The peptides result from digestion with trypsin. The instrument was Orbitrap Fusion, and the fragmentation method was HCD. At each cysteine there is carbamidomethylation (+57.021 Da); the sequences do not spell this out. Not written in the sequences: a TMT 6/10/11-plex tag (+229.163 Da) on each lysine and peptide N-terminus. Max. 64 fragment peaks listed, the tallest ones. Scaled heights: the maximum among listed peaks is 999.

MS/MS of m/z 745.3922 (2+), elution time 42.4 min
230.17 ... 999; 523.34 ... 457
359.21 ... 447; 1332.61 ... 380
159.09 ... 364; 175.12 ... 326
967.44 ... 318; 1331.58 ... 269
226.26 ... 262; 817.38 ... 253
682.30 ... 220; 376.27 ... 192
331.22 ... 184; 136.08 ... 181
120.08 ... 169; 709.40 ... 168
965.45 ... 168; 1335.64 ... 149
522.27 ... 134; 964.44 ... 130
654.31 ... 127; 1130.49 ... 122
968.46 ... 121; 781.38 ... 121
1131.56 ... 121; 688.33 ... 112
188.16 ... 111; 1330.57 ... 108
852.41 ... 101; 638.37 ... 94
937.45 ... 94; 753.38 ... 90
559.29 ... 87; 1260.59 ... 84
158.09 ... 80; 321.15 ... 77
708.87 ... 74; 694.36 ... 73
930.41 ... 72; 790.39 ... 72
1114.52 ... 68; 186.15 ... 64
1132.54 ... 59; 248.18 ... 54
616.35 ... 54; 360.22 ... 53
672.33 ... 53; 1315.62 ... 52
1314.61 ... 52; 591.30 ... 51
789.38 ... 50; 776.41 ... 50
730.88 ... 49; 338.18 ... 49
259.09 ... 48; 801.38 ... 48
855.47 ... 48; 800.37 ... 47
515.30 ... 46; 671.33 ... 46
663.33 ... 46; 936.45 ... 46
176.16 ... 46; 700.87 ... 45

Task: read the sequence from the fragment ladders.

The precursor has m/z 745.3922 and charge 2+, which gives a neutral mass of 1488.770 Da.

y ladder, starting at 19.018 for water plus a proton, read from the C-terminus:
y1 376.27: +357.25 = K(+229.16)
y2 523.34: +147.07 = F
y3 638.37: +115.03 = D
y4 709.40: +71.03 = A
y(n) 1131.56: +422.16 = an unassigned stretch
What remains between the final y ion and the whole peptide (MH+)? 358.22 = E with the terminal +229.16

In the b series, reading runs from the N-terminus and begins at a proton (1.007):
b1 359.21: +358.20 = E with the terminal +229.16
b2 522.27: +163.06 = Y
b3 682.30: +160.03 = C(+57.02)
b4 781.38: +99.08 = V
b5 852.41: +71.03 = A
b6 967.44: +115.03 = D
From the final b ion to the full peptide (MH+, water subtracted): 504.33 = a gap that may be F + K(+229.16) (this step gives no order)

The sequence assigned to this spectrum is EYCVADFK, and its computed mass is 1488.769 Da.

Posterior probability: 99%
Annotation: {"imm F": 120.08, "imm Y": 136.08, "whole tag": 230.17, "a1": 331.22, "b1": 359.21, "y1": 376.27, "b2": 522.27, "y2": 523.34, "y3": 638.37, "a3": 654.31, "b3": 682.30, "y4": 709.40, "a4": 753.38, "b4": 781.38, "b5": 852.41, "b6": 967.44, "y7": 1131.56}